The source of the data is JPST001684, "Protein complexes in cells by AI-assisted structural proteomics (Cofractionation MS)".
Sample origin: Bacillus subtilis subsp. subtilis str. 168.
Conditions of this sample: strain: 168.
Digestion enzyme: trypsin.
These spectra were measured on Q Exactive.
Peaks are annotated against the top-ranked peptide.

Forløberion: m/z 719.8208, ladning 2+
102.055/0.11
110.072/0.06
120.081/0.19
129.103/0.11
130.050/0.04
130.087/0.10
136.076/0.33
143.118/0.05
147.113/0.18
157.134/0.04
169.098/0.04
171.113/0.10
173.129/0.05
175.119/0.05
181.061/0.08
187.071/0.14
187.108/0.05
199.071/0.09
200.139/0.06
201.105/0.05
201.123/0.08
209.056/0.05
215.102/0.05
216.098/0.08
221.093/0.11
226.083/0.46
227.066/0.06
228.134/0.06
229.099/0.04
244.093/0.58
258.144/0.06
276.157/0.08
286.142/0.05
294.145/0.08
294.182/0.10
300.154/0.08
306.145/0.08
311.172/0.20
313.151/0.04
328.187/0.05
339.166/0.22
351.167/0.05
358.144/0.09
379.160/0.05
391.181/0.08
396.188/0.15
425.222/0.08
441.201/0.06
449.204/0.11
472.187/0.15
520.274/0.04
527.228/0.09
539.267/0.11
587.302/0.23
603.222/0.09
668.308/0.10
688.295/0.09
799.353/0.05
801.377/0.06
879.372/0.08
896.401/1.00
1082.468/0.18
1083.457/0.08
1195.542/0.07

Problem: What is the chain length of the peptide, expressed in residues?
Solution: Length: 12 residues.

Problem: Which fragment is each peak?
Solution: 147.113 [y1 +K], 294.182 [y2 +F], 425.222 [y3 +M], 539.267 [y4 +N], 668.308 [y5 +E], 799.353 [y6 +M], 896.401 [y7 +P], 1082.468 [y9 +GE], 1195.542 [y10 +L], 244.093 [b2 +EN], 129.103 [y1-H2O], 130.087 [y1-NH3], 879.372 [y7-NH3], 226.083 [b2-H2O], 227.066 [b2-NH3], 339.166 [b3-H2O], 396.188 [b4-H2O], 102.055 [a1], 216.098 [a2], 143.118 [int. LG-CO], 171.113 [int. LG], 187.071 [int. GE], 200.139 [int. NL-CO], 201.105 [int. PM-CO], 228.134 [int. NL], 229.099 [int. PM], 300.154 [int. LGE], 358.144 [int. EPM], 472.187 [int. PMEN], 120.081 [immonium F]

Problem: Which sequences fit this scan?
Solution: ENLGEPMENMFK, very strong

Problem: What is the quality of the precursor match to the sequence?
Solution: Error in ppm: +0.1 (calculated m/z 719.8207).

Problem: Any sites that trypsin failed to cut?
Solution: None present.